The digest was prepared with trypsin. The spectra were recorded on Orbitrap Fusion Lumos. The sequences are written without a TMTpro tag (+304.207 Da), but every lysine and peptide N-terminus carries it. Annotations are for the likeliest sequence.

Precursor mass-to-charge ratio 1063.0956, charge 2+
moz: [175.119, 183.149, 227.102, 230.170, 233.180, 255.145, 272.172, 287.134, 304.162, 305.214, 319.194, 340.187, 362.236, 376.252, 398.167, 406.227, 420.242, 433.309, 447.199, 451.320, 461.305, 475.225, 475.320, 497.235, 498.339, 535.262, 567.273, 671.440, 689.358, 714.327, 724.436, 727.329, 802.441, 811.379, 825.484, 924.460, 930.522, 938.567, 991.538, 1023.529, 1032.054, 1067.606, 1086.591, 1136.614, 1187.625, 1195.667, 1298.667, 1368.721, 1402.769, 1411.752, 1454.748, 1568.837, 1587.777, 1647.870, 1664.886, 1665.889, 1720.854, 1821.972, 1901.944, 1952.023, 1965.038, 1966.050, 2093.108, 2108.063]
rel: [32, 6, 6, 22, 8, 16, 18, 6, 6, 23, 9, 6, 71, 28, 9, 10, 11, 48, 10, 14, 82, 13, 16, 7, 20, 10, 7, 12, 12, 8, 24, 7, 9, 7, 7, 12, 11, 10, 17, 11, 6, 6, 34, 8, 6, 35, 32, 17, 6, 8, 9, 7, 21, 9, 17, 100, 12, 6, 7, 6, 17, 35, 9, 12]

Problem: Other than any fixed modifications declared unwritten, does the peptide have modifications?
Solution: No modifications to list.

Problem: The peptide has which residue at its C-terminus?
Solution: Arginine (R)

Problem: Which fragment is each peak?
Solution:
- y1, 175.119
- y2, 272.172
- y4, 498.339
- y6, 724.436
- y7, 825.484
- y8, 938.567
- y9, 1067.606
- y10, 1195.667
- y13, 1454.748
- y15, 1664.886
- b1, 362.236
- b2, 461.305
- b4, 671.440
- b7, 930.522
- b9, 1187.625
- y2-NH3, 255.145
- y15-NH3, 1647.870
- a2, 433.309
- int PEL, 340.187
- tag ion, 305.214

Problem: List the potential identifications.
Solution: GVPLSGDQEITPELLPR
Confidence: firm, 99%
Competing matches: none close